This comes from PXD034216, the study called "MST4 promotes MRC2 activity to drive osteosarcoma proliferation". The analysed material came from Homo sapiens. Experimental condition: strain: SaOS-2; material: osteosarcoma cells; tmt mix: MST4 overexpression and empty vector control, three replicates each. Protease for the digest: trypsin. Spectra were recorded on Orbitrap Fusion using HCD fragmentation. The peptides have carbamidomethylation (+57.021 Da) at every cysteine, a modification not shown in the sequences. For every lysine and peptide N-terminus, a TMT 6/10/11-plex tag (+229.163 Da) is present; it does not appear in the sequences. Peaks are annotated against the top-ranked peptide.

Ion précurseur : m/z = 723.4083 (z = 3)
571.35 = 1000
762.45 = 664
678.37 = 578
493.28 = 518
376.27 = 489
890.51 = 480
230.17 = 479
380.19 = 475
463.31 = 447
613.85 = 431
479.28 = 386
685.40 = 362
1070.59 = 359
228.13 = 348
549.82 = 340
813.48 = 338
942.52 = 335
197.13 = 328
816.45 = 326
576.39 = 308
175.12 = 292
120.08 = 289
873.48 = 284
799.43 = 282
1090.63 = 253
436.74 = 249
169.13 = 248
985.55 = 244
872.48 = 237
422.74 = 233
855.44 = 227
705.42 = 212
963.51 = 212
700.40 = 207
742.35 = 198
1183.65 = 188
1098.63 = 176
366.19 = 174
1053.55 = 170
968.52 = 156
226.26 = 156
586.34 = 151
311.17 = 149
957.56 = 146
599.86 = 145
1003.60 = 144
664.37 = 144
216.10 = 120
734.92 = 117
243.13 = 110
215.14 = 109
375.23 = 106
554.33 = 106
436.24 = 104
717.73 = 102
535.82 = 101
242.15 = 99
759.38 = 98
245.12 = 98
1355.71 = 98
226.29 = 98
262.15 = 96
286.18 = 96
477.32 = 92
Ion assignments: 571.35 y5, 678.37 b9^2+, 493.28 b6^2+, 230.17 whole tag, 380.19 b4^2+, 613.85 b8^2+, 1070.59 y9, 549.82 b7^2+, 813.48 y7, 942.52 y8, 197.13 int(PV), 175.12 y1, 799.43 b11^2+, 436.74 b5^2+, 169.13 int(PV-28), 985.55 b6, 855.44 b5-17, 705.42 y12^2+, 700.40 y6, 742.35 b4-17, 1183.65 y10, 1098.63 b7, 1053.55 y9-17, 968.52 b6-17, 734.92 b10^2+, 243.13 int(EI), 215.14 int(EI-28), 375.23 y3, 554.33 y5-17, 717.73 p-17^3+, 242.15 b2-18^2+, 759.38 b4, 245.12 y2-17, 262.15 y2, 286.18 y5^2+
Suggested sequence: DREEILLQELEPVISR
Confidence: almost certain, 99%
Calculated monoisotopic mass: 2167.2051 Da
Error: -1.0 ppm
Share of listed intensity explained: 56%
Cleavages seen: 11 of 15
From protein: Torsin-2A (TOR2A, Q5JU69)
Residues: 218-233
Protein's organism: Homo sapiens